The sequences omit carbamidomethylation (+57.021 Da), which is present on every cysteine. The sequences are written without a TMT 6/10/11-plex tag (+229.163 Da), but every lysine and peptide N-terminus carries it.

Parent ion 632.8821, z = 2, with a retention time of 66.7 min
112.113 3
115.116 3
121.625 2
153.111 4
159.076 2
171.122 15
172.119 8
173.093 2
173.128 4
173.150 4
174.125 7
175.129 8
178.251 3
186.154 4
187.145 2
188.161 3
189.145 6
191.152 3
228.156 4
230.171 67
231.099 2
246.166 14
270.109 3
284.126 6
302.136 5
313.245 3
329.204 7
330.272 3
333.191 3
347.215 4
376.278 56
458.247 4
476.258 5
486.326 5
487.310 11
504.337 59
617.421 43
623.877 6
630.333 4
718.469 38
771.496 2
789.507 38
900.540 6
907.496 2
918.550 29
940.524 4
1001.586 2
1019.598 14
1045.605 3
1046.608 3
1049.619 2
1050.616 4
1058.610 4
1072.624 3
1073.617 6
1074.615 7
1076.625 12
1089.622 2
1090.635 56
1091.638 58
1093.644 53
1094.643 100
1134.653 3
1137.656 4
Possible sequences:
- TSETLQK, 95%
Mods: only the fixed ones
Elemental formula: C49[13C]8H99N11[15N]2O18
Precursor mass error: +4.5 ppm
Matched intensity: 34%
Backbone bonds with an ion: 4 of 6
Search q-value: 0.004
Protein: UPF0182 protein DSY1630 (DSY1630, Q24X23)
Protein's organism: Desulfitobacterium hafniense
Measured neutral mass: 1263.750 Da
What each peak is:
112.113 3 ?
115.116 3 ?
121.625 2 ?
153.111 4 ?
159.076 2 ?
171.122 15 ?
172.119 8 ?
173.093 2 ?
173.128 4 ?
173.150 4 ?
174.125 7 ?
175.129 8 ?
178.251 3 ?
186.154 4 ?
187.145 2 ?
188.161 3 ?
189.145 6 ?
191.152 3 ?
228.156 4 ?
230.171 67 intact tag
231.099 2 ?
246.166 14 ?
270.109 3 ?
284.126 6 ?
302.136 5 ?
313.245 3 ?
329.204 7 ?
330.272 3 ?
333.191 3 ?
347.215 4 ?
376.278 56 y1
458.247 4 ?
476.258 5 ?
486.326 5 y2-H2O
487.310 11 y2-NH3
504.337 59 y2
617.421 43 y3
623.877 6 precursor-H2O^2
630.333 4 b4-H2O
718.469 38 y4
771.496 2 ?
789.507 38 ?
900.540 6 ?
907.496 2 ?
918.550 29 ?
940.524 4 ?
1001.586 2 ?
1019.598 14 ?
1045.605 3 ?
1046.608 3 ?
1049.619 2 ?
1050.616 4 ?
1058.610 4 ?
1072.624 3 ?
1073.617 6 ?
1074.615 7 ?
1076.625 12 ?
1089.622 2 ?
1090.635 56 ?
1091.638 58 ?
1093.644 53 ?
1094.643 100 ?
1134.653 3 ?
1137.656 4 ?

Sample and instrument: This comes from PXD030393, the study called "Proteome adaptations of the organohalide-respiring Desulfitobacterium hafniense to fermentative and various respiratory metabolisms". The analysed material came from Desulfitobacterium hafniense DCB-2. The sample: strain: DCB-2; material: cells; extract: OFF-Gel peptide fraction; fraction: 03. Proteins were subjected to digestion with trypsin. How were the spectra acquired? On Orbitrap Fusion Lumos, using HCD.